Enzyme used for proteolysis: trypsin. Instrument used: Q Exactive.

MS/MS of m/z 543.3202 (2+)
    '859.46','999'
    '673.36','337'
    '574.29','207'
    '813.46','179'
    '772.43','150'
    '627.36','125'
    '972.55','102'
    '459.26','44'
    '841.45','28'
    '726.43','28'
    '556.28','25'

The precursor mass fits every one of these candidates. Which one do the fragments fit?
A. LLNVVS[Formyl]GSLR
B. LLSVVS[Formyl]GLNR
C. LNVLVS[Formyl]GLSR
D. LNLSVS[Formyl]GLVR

Answer B: LLSVVS[Formyl]GLNR. How many b and y ions match? 2 for A, 6 for B, 1 for C and 1 for D.

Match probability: 90%
Peak identities:
459.26,y4
574.29,y5
673.36,y6
772.43,y7
859.46,y8
972.55,y9
556.28,y5-H2O
841.45,y8-H2O